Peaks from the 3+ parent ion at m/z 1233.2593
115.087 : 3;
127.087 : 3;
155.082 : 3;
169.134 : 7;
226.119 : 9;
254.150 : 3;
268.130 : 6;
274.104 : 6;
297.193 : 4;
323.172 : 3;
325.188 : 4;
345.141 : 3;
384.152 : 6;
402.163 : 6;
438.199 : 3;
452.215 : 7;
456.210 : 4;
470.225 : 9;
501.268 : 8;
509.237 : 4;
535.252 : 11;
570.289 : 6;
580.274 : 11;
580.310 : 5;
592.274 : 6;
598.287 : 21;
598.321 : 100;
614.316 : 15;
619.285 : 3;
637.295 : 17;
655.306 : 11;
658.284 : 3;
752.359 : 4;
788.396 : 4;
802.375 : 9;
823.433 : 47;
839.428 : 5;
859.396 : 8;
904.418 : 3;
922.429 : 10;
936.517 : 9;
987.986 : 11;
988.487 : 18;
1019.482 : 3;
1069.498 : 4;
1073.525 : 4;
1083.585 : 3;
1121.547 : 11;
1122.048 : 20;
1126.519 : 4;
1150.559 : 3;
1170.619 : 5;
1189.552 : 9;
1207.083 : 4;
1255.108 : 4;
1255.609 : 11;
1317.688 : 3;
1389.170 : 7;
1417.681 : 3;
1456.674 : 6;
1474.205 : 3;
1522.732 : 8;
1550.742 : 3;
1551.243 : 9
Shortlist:
1. TGDAGPVGPP(+15.99)GPP(+15.99)GPP(+15.99)GPP(+15.99)GPPSGGFDFSFLPQPPQEK [35%]
Observed mass: 3696.756 Da
Fragment assignments: 598.321: y5; 823.433: y7; 598.287: b7; 1122.048: y21 2+ iso1; 988.487: y18 2+ iso1; 637.295: b8-H2O; 535.252: internal PP(+15.99)GPP(+15.99)G; 580.274: b7-H2O; 655.306: b8; 1255.609: y24 2+ iso1; 1121.547: y21 2+; 987.986: y18 2+; 922.429: b11; 936.517: y8; 1189.552: b14; 1551.243: y31 2+ iso1; 226.119: internal PQ; 501.268: y4; 452.215: internal PPQE; 268.130: internal GPP(+15.99); 384.152: b5-H2O; 402.163: b5; 1456.674: b17; 274.104: b3; 570.289: a7; 580.310: y5-H2O; 1170.619: y10; 1255.108: y24 2+; 325.188: internal AGPV; 752.359: b9; 509.237: internal P(+15.99)GPPSG; 438.199: internal P(+15.99)GPP(+15.99)G; 1317.688: y11; 254.150: internal GPV; 323.172: internal PQP; 904.418: b11-H2O; 1083.585: y9; 345.141: b4; 155.082: internal GP; 1019.482: b12; 127.087: internal GP-CO; 1550.742: y31 2+

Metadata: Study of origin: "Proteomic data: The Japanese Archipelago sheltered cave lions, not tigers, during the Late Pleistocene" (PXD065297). Sample conditions: organism: Panthera leo; material: bone; setting: modern museum specimen; extract: ammonium bicarbonate extraction, trypsin digestion. Cleaved with trypsin. Fragmentation: HCD; instrument: Orbitrap Exploris 480.